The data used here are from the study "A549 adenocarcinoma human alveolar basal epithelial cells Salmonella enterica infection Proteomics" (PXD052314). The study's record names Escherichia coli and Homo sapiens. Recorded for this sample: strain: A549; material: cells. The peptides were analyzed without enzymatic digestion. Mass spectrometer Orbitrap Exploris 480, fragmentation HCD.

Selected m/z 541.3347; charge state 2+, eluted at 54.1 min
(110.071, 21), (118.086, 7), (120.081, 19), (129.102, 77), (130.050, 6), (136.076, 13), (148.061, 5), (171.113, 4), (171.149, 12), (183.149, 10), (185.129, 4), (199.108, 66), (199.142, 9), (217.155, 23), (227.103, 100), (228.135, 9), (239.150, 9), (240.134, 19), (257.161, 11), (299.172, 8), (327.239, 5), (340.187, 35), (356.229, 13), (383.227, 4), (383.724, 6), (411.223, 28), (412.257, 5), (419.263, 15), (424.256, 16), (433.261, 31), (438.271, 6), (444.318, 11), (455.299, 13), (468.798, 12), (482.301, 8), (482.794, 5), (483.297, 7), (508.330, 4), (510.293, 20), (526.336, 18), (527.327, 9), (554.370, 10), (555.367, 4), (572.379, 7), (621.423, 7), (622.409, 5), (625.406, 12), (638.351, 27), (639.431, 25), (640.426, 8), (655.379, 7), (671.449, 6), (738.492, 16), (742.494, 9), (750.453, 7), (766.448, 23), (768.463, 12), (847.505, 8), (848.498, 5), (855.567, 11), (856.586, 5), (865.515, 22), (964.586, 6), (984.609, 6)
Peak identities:
mz,ion
118.086,y(1)
171.113,int(AV)
185.129,int(LA)
199.108,a(2)
199.142,y(2)-H2O
217.155,y(2)
227.103,b(2)
228.135,int(VQ)
257.161,int(QK)
299.172,int(AVQ)
327.239,int(KVV)
340.187,b(3)
356.229,int(VQK)
383.227,a(4)
383.724,b(7)²⁺
411.223,b(4)
412.257,int(LAVQ)
424.256,b(8)-H2O²⁺
433.261,b(8)²⁺
444.318,y(4)
455.299,int(VQKV)
482.301,a(5)
482.794,b(9)²⁺
510.293,b(5)
572.379,y(5)
638.351,b(6)
671.449,y(6)
766.448,b(7)
847.505,b(8)-H2O
855.567,y(8)
865.515,b(8)
964.586,b(9)
984.609,y(9)
Plausible peptides:
#1 PELAVQKVVV 0.99
PTMs: none
Backbone bonds with an ion: 9 of 9
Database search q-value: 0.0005
Protein: 26S proteasome non-ATPase regulatory subunit 7 (PSMD7, P51665)
Observed mass: 1080.655 Da